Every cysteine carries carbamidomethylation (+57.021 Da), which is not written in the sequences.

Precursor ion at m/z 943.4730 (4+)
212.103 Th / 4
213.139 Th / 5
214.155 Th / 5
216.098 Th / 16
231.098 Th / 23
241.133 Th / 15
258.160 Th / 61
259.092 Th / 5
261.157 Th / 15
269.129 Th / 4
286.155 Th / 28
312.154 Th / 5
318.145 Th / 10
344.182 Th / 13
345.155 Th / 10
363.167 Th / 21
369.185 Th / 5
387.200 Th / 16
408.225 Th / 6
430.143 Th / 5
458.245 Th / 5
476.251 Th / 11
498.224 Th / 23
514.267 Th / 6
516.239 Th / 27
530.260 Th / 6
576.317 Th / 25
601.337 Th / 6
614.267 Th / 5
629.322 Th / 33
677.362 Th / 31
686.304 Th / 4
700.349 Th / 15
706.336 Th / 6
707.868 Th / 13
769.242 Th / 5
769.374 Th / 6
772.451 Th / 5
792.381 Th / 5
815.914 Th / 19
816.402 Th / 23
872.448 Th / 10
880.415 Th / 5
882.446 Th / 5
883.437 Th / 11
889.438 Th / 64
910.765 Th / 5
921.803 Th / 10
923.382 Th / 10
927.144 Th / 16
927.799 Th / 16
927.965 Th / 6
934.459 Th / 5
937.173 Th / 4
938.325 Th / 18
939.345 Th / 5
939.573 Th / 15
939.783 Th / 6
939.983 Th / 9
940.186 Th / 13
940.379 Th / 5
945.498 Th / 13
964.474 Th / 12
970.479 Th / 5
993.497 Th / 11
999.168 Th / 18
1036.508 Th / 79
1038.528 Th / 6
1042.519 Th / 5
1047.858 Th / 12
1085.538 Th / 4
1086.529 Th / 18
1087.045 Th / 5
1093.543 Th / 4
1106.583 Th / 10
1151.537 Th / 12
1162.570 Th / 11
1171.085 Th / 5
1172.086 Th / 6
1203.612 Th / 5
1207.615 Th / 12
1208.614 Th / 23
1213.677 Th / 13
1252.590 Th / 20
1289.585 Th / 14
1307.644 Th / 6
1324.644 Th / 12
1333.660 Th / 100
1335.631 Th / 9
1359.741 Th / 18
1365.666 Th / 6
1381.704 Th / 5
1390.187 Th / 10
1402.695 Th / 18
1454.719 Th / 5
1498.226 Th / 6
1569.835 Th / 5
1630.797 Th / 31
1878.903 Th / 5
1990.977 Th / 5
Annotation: 261.157 is y2 +NK, 408.225 is y3 +F, 576.317 is y5 +PA, 677.362 is y6 +T, 792.381 is y7 +D, 1036.508 is y9 +PF, 1151.537 is y10 +D, 1252.590 is y11 +T, 1365.666 is y12 +L, 1171.085 is y21^2+, 1333.660 is y24^2+ +PNN, 889.438 is y24^3+, 1390.187 is y25^2+ +I, 927.144 is y25^3+, 1454.719 is y26^2+ +Q(deam), 1498.226 is y27^2+ +S, 999.168 is y27^3+, 1162.570 is y31^3+, 286.155 is b2 +WV, 387.200 is b3 +T, 516.239 is b4 +E, 629.322 is b5 +I, 1106.583 is b19^2+, 1203.612 is b21^2+ +GH, 1324.644 is y24-18^2+, 1381.704 is y25-17^2+, 369.185 is b3-18, 258.160 is a2, 601.337 is a5, 212.103 is int PN, 231.098 is int TE, 344.182 is int TEI
Peptide call: WVTEIFSQ(deam)IPNNGLPRPNFGHLTDPFDTPAFNK (0.85); WVTEIFSQIPNNGLPRPNFGHLTDPFDTPAFNK picked at isotope +1 (0.10)
The 1 Da shift has two readings: isotope or deamidation.
Precursor error: +2.6 ppm; Share of listed intensity explained: 50%; Bond coverage: 19 of 32; Organism: Homo sapiens; Neutral mass: 3769.863 Da

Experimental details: Sampled organism(s): Homo sapiens. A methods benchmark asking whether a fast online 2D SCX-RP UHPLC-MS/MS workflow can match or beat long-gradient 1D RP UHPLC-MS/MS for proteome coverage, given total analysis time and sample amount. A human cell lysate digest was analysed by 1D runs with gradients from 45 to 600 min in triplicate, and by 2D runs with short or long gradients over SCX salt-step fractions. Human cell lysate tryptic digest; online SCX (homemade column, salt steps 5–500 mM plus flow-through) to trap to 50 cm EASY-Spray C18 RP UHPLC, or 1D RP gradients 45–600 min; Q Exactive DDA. Digestion of the proteins employed trypsin. Precursors were fragmented using HCD.